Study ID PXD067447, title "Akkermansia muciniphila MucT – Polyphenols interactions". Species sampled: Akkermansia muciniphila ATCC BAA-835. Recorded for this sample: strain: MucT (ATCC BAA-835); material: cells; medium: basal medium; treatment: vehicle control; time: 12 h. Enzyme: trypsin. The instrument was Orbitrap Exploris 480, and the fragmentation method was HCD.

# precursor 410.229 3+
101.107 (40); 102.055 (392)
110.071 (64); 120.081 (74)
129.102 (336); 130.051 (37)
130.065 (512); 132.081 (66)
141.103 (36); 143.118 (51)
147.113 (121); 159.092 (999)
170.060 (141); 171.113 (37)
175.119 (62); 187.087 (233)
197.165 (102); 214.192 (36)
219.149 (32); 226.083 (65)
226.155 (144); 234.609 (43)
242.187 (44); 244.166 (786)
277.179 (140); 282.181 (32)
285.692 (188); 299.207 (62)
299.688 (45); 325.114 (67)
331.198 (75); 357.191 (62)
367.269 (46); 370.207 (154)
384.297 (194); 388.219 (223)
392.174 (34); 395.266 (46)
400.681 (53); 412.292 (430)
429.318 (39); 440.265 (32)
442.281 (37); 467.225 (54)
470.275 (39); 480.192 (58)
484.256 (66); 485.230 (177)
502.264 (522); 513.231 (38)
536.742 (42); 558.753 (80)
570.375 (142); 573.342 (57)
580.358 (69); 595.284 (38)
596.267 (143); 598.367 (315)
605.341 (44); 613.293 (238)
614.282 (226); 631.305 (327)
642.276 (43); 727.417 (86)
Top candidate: KLGLWENGSPK
Certainty: near certain
Monoisotopic mass: 1227.6612 Da
Matched intensity: 72%
Bond coverage: 9 of 10
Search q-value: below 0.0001
Precursor neutral mass: 1227.665 Da
Fragment matches: 147.113: y1 +K; 244.166: y2 +P; 331.198: y3 +S; 388.219: y4 +G; 502.264: y5 +N; 631.305: y6 +E; 242.187: b2 +KL; 299.207: b3 +G; 412.292: b4 +L; 598.367: b5 +W; 299.688: b5^2+; 727.417: b6 +E; 129.102: y1-H2O; 226.155: y2-H2O; 370.207: y4-H2O; 484.256: y5-H2O; 485.230: y5-NH3; 613.293: y6-H2O; 614.282: y6-NH3; 400.681: y7-NH3^2+; 282.181: b3-NH3; 141.103: b3-H2O^2+; 395.266: b4-NH3; 580.358: b5-H2O; 101.107: a1; 214.192: a2; 384.297: a4; 570.375: a5; 143.118: int(LG-CO); 171.113: int(LG); 357.191: int(GLW); 470.275: int(LGLW); 102.055: Imm-E; 159.092: Imm-W